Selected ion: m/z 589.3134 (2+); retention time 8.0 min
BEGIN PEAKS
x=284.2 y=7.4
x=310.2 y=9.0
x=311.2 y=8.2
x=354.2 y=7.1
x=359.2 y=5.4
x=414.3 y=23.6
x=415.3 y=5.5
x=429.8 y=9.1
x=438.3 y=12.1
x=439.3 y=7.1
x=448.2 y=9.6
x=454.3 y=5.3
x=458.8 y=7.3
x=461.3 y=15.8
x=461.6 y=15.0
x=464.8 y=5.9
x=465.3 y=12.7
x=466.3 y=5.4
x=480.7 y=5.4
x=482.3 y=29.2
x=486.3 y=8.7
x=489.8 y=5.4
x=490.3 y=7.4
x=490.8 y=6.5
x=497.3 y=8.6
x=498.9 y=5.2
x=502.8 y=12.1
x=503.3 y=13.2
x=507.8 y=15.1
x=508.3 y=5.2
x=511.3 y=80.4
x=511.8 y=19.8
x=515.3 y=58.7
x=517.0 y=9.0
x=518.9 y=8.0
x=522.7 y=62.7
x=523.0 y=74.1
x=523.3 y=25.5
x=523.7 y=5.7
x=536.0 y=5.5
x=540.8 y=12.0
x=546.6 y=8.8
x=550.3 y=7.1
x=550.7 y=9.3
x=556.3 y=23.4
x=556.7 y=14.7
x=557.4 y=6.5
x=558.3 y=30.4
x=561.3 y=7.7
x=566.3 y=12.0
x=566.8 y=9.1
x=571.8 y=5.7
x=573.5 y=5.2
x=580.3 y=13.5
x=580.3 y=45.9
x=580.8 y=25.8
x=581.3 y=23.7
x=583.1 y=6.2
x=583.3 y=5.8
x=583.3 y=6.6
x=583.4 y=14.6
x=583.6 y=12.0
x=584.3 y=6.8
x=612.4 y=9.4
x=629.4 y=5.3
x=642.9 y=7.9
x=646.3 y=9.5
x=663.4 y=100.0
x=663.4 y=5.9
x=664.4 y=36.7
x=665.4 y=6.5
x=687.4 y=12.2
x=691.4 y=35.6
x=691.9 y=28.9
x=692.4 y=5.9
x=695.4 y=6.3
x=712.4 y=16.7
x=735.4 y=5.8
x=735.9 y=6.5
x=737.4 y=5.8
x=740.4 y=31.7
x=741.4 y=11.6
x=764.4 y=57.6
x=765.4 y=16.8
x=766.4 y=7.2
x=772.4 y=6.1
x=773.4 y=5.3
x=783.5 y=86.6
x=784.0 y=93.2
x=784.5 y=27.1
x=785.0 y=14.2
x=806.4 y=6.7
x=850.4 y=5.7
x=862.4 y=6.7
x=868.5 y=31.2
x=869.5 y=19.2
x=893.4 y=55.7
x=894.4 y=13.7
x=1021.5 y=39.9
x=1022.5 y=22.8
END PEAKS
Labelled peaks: 310.2 [y2], 414.3 [b4], 415.3 [b4 isotope], 438.3 [y3], 497.3 [b5-H2O], 511.3 [y8++], 515.3 [b5], 566.3 [y4], 580.3 [precursor-H2O++], 612.4 [b6], 646.3 [y5-NH3], 663.4 [y5], 712.4 [a7], 740.4 [b7], 741.4 [b7 isotope], 764.4 [y6], 765.4 [y6 isotope], 850.4 [b8-H2O], 868.5 [b8], 869.5 [b8 isotope], 893.4 [y7], 894.4 [y7 isotope], 1021.5 [y8], 1022.5 [y8 isotope]
Sequence: GVKETPQQKY [99%]
Modifications: none | Formula: C52H84N14O17 | Error: -1.4 ppm | Backbone bonds with an ion: 7 of 9 | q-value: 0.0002 | Species: Homo sapiens | Order not shown by the fragments: G1-V2, K9-Y10

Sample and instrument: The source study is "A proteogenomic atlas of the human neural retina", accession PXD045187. The biological source of the sample is Homo sapiens. The sample: material: neural retina; clinical group: healthy (no visual impairment). Enzyme: chymotrypsin. Instrument | timsTOF Pro 2. Fragment m/z values are accurate only to about 0.5.